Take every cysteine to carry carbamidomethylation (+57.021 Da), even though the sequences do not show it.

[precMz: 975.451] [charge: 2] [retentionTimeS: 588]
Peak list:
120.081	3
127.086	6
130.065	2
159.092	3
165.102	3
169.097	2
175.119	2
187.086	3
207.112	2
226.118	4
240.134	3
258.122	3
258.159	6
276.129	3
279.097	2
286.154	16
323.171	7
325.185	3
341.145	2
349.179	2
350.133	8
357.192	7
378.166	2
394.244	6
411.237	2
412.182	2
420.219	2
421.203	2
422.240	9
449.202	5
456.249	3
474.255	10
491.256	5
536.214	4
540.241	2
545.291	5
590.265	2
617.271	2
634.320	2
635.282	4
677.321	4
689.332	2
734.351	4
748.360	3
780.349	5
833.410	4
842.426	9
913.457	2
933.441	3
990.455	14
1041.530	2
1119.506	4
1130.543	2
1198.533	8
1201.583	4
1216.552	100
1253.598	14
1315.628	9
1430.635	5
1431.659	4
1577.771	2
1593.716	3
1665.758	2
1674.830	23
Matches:
- VWAYDVPEGGQAGEAASSR (99%)
Modified residues: none
Theoretical neutral mass: 1948.8915 Da
Share of listed intensity explained: 60%
Bonds covered: 14 of 18
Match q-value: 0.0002
Observed mass: 1948.887 Da
Peak assignments: 175.119 -> y1, 349.179 -> y3, 420.219 -> y4, 491.256 -> y5, 677.321 -> y7, 748.360 -> y8, 933.441 -> y10, 990.455 -> y11, 1119.506 -> y12, 1216.552 -> y13, 1315.628 -> y14, 1430.635 -> y15, 1593.716 -> y16, 286.154 -> b2, 357.192 -> b3, 635.282 -> b5, 734.351 -> b6, 1198.533 -> y13-H2O, 617.271 -> b5-H2O, 258.159 -> a2, 258.122 -> int. WA, 279.097 -> int. YD, 341.145 -> int. PEGG, 350.133 -> int. AYD, 378.166 -> int. YDV, 449.202 -> int. AYDV, 536.214 -> int. WAYD, 540.241 -> int. PEGGQA, 159.092 -> Imm-W
Probably mixed in: FQPPQVPDQAPAEAPTEK, 2+, precursor 975.48. Ions: 474.255 -> y4, 545.291 -> y5, 842.426 -> y8, 913.457 -> y9, 1253.598 -> y12, 1577.771 -> y15, 1674.830 -> y16

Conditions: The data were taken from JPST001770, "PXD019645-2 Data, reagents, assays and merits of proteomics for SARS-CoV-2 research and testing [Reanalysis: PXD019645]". Proteolysis: trypsin. Instrument: Orbitrap Fusion Lumos.